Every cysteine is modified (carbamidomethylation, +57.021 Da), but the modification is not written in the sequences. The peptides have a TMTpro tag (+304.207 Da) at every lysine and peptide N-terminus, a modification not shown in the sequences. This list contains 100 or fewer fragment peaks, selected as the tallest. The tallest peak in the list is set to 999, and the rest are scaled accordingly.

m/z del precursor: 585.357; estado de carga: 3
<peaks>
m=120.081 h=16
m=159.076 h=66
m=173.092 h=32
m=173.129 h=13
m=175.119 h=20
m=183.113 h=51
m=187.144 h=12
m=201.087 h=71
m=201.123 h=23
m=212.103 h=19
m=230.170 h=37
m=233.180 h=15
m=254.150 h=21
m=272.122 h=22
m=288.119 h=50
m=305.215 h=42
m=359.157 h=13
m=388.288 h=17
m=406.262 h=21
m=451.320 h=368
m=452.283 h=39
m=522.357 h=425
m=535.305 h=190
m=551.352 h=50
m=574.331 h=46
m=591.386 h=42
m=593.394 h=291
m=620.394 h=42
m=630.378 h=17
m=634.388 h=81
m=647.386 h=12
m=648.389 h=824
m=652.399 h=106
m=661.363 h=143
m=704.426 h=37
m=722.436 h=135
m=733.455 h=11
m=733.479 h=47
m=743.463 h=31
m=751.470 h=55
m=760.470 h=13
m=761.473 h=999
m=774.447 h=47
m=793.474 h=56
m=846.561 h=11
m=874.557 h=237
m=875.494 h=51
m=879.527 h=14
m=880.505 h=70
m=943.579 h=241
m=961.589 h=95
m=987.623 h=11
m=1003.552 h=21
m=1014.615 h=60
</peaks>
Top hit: TELLLSAEAAK, probability 0.99
Formula: C66[13C]14H138N14[15N]4O24
Share of listed intensity explained: 84%
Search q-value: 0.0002
From protein: Early endosome antigen 1 (Eea1, A0A8I6AIN6)
Residues: 795-805
Protein's organism: Rattus norvegicus
Precursor neutral mass: 1753.049 Da
Residues the ladder does not order: none
Peak assignments:
ion	m/z
y1	451.320
y2	522.357
y3	593.394
y4	722.436
y5	793.474
y6	880.505
b1	406.262
b2	535.305
b3	648.389
b4	761.473
b5	874.557
b6	961.589
y4-H2O	704.426
b3-H2O	630.378
b4-H2O	743.463
b6-H2O	943.579
b7-H2O	1014.615
a3	620.394
a4	733.479
a5	846.561
int SA	159.076
int AE-CO	173.092
int LS-CO	173.129
int LS-H2O	183.113
int AE	201.087
int LS	201.123
int AEA	272.122
int SAE	288.119
int SAEA	359.157
cleaved tag	305.215

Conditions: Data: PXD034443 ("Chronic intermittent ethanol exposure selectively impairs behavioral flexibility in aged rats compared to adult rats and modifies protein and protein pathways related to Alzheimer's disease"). Species of origin: Rattus norvegicus. For digestion, trypsin was used. For these measurements the instrument was Q Exactive HF.